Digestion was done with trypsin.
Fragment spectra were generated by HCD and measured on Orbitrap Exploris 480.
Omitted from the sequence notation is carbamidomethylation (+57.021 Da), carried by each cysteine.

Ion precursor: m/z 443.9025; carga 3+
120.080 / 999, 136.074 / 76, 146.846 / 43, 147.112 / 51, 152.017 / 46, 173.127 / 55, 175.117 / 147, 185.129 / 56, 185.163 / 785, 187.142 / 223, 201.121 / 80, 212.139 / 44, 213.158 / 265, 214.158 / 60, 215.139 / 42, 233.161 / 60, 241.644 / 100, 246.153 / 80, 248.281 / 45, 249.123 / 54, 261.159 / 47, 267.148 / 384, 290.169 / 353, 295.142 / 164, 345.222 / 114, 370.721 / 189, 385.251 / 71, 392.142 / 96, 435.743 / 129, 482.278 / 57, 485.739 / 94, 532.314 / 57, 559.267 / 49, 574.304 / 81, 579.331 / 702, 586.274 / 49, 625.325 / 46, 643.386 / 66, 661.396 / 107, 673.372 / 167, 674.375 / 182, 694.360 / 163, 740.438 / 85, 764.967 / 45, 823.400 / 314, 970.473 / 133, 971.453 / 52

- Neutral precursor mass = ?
  The value is 1328.686 Da, the product of (m/z − 1.00728) and 3.

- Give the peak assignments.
  175.117  y1 +R
246.153  y2 +A
345.222  y3 +V
482.278  y4 +H
241.644  y4^2+
579.331  y5 +P
290.169  y5^2+
694.360  y6 +D
823.400  y7 +E
970.473  y8 +F
485.739  y8^2+
559.267  y9^2+ +F
213.158  b2 +VI
185.163  a2
233.161  internal-IF-CO
261.159  internal-IF
267.148  internal-FF-CO
295.142  internal-FF
392.142  internal-FED
120.080  immonium F

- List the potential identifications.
  VIFFEDPHVAR [firm, 99%]

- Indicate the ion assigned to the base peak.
  m/z 120.080 is immonium F: the immonium ion of phenylalanine.

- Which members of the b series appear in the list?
  b2.

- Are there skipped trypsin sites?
  No site was missed.